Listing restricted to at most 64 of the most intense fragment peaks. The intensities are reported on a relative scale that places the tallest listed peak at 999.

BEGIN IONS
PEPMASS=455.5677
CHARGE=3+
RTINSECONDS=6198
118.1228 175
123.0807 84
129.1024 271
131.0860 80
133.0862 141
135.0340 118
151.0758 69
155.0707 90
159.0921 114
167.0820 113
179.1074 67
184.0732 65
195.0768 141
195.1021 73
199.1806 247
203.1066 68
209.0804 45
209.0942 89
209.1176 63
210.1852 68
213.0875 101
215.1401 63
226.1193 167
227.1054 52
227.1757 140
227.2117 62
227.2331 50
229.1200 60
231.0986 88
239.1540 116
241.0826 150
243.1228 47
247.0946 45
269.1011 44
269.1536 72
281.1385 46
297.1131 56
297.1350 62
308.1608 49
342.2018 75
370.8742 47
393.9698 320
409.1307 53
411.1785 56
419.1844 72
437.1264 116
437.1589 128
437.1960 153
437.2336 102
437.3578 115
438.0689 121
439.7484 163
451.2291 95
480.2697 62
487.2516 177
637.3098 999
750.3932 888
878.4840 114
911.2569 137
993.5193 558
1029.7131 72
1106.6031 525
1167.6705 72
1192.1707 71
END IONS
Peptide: EELDKLWREF, secure
PTMs: none
Chemical formula: C63H93N15O19
Precursor error: +3.0 ppm
Explained intensity: 44%
Bonds covered: 6 of 9
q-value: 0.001
Protein: Alpha-2-macroglobulin receptor-associated protein (LRPAP1, P30533)
Observed mass: 1363.681 Da
Fragment matches:
  637.31 y4
  750.39 y5
  993.52 y7
  1106.60 y8
  226.12 y3++
  439.75 y6++
  241.08 b2-H2O
  878.48 y6
  159.09 imm. W
  451.23 y3
  231.10 a2
  229.12 int(LD)

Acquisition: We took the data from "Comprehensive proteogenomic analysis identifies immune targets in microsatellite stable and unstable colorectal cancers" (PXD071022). The biological source of the sample is Homo sapiens. Experimental condition: material: primary tumor tissue (colon); clinical group: colorectal signet ring cell carcinoma; extract: HLA class I peptides (W6/32 immunoprecipitation). Keep in mind that nobody digested this sample with a protease before measuring it. Acquired on Orbitrap Ascend.